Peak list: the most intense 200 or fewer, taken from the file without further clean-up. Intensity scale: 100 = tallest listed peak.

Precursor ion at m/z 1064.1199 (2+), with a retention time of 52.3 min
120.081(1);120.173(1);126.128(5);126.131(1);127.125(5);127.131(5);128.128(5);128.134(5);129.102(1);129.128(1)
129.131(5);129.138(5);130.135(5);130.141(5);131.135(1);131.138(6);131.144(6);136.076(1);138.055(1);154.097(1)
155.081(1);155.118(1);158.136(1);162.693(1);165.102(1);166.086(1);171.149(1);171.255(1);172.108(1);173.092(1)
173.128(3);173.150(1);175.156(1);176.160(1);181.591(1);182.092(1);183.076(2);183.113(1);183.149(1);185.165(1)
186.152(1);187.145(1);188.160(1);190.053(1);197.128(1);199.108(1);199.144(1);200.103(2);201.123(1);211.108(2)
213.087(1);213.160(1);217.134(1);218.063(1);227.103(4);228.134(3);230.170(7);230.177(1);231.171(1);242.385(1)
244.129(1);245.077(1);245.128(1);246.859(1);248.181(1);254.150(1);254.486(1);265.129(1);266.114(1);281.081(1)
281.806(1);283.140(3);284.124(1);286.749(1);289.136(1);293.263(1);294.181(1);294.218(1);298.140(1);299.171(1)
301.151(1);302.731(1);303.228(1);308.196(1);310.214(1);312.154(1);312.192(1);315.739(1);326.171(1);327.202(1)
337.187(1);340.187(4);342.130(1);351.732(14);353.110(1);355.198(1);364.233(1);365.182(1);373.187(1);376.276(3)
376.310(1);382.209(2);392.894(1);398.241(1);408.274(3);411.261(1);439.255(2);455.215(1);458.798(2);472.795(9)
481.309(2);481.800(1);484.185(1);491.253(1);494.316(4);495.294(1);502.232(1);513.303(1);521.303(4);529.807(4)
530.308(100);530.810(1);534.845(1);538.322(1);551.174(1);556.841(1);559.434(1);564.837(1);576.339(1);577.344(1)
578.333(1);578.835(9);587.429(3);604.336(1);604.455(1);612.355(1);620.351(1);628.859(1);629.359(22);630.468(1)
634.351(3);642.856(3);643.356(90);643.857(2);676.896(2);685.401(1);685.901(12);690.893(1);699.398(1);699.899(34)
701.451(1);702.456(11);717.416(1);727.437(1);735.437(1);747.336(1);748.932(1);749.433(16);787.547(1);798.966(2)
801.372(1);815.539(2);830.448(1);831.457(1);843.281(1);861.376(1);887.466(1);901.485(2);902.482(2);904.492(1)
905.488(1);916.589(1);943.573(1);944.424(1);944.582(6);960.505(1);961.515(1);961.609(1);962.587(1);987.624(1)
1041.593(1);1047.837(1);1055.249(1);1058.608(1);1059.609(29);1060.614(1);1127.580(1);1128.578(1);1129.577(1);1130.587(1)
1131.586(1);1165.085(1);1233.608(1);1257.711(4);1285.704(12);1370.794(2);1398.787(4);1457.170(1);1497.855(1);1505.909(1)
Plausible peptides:
1. (tmt)-K(tmt)DIEDPEIVVQATVL	confident
Monoisotopic mass: 2126.2240 Da | Share of listed intensity explained: 54% | Cleavages seen: 9 of 14 | Neutral mass: 2126.225 Da | Residues whose order the peaks leave open: P6-E7, Q11-L15
Ion assignments: tag reporter 126.128; tag reporter 126.131; tag reporter 127.125; tag reporter 127.131; tag reporter 128.128; tag reporter 128.134; tag reporter 129.128; tag reporter 129.131; tag reporter 129.138; tag reporter 130.135; tag reporter 130.141; tag reporter 131.135; tag reporter 131.138; tag reporter 131.144; internal AT-H2O 155.081; internal VV-CO 171.149; internal QA-CO 172.108; internal AT 173.092; internal TV-CO 173.128; internal TV-H2O 183.113; internal PE-CO 199.108; internal VV 199.144; internal QA 200.103; internal TV 201.123; internal DP 213.087; y2-H2O 213.160; internal PE 227.103; internal VQ 228.134; cleaved tag 230.170; cleaved tag M+1 231.171; internal ED 245.077; internal QAT-H2O 283.140; internal VQA 299.171; internal QAT 301.151; internal VVQ 327.202; internal PEI 340.187; internal EDP 342.130; internal VVQA 398.241; internal PEIV 439.255; internal IEDP 455.215; y5-H2O 513.303; internal PEIVV 538.322; a1 559.434; b1 587.429; b7-H2O 2+ 634.351; b7 2+ 643.356; b7 2+ M+1 643.857; b8-H2O 2+ 690.893; b8 2+ 699.899; b2 702.456; b9 2+ 749.433; a3 787.547; b10 2+ 798.966; b3 815.539; a4 916.589; b4 944.582; b5-H2O 1041.593; b5 1059.609; b5 M+1 1060.614; a7 1257.711; b7 1285.704; a8 1370.794; b8 1398.787; b9 1497.855

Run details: The sample comes from Rattus norvegicus. The sample: material: whole brain. Proteolysis: trypsin. Note that the data were acquired on Orbitrap Fusion with HCD fragmentation.